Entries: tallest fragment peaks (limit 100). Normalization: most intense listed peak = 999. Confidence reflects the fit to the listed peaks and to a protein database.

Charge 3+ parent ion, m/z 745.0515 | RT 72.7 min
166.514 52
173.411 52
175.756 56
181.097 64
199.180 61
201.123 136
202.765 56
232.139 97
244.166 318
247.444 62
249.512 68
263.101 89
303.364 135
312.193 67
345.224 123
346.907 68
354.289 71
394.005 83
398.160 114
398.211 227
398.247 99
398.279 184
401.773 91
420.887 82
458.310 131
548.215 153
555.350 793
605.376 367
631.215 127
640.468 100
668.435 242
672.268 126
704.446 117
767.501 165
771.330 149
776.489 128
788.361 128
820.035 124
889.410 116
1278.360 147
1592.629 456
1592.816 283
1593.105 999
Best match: VTPNSNEFVFDESVIPTLPK 0.90
PTMs: none | Backbone bonds with an ion: 6 of 19 | Source protein: Sulfhydryl oxidase (A0A5K4FC78) | Observed mass: 2232.133 Da
What each peak is: 244.166 -> y2 +PK; 555.350 -> y5 +PTL; 668.435 -> y6 +I; 767.501 -> y7 +V; 201.123 -> b2 +VT; 889.410 -> b8; 312.193 -> int IPT

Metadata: Sample: Schistosoma mansoni. Cleaved with trypsin. Mass spectrometer: Q Exactive HF.